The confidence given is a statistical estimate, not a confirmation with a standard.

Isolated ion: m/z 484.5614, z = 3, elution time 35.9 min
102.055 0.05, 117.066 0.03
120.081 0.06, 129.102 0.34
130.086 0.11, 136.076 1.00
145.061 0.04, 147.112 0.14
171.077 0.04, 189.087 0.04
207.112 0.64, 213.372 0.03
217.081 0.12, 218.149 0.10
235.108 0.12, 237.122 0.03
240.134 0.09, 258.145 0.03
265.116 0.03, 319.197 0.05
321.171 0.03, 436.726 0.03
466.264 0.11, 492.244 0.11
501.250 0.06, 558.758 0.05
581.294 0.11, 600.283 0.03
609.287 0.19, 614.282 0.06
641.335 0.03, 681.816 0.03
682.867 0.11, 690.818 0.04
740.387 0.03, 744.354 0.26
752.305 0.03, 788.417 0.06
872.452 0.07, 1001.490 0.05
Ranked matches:
- AYTDEKYDFTAK 99%
Mods: none; Elemental formula: C66H94N14O23; Calculated monoisotopic mass: 1450.6616 Da; Error: +0.5 ppm; Explained intensity: 89%; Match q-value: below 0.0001
Ion assignments:
mz,ion
136.076,imm(Y)
207.112,a2
129.102,y1-H2O
744.354,y6
609.287,y10^2
147.112,y1
217.081,internal TD
235.108,b2
130.086,y1-NH3
492.244,y8-H2O^2
581.294,y5
466.264,y4
218.149,y2
240.134,internal EK-H2O
872.452,y7
120.081,imm(F)
501.250,y8^2
558.758,y9^2
319.197,y3
102.055,imm(E)
1001.490,y8
189.087,internal TD-CO
690.818,y11^2
600.283,y10-H2O^2
681.816,y11-H2O^2
237.122,internal YT-CO
436.726,y7^2
258.145,internal EK
265.116,internal YT

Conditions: The origin of the sample is Maribacter sp. MAR_2009_72. Experimental condition: strain: MAR_2009_72 (DSM 29384); material: cells; medium: HaHa_100V with 0.3 g/L casamino acids; treatment: galactose; dose: 2 g/L; time: harvest at OD600 0.25. The proteins were cleaved with trypsin. MS/MS on Q Exactive HF, fragmentation by HCD.